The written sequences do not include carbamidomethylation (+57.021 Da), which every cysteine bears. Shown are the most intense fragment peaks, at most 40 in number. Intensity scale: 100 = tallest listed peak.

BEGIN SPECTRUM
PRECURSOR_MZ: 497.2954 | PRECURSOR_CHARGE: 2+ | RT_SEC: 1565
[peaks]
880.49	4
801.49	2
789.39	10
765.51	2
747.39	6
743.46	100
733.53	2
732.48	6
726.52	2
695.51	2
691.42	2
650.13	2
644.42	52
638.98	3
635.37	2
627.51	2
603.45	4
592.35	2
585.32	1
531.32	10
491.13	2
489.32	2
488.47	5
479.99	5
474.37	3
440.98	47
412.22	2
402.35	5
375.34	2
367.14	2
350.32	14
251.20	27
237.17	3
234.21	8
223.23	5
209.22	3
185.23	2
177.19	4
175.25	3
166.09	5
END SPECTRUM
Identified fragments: {"y1 +R": 175.25, "y3 +VQ": 402.35, "y4 +E": 531.32, "y5 +L": 644.42, "y6 +V": 743.46, "y7 +H": 880.49, "y7(2+)": 440.98, "b2 +LH": 251.20, "b3 +V": 350.32, "b5 +LE": 592.35, "b6 +V": 691.42, "b2-17": 234.21, "b7-18": 801.49, "a2": 223.23, "prec-18(2+)": 488.47}
Best match: LHVLEVQR
Conf.: 99%
Next best: -
Chemical formula: C44H76N14O12
Theoretical neutral mass: 992.5767 Da
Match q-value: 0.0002
Neutral mass: 992.576 Da
Residues the ladder does not order: none

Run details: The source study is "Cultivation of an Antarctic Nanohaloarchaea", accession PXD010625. Conditions of this sample: run type: fraction series; organism: Candidatus Nanohaloarchaeum antarcticus with Halorubrum lacusprofundi (enrichment co-culture); material: cells (whole cell protein extract); extract: SDS-PAGE gel slice, in-gel trypsin digest; fraction: gel slice below 52 kDa. Protease for the digest: trypsin. Recorded on Orbitrap Fusion Lumos. Low-resolution MS/MS; allow 0.5 m/z on fragment masses.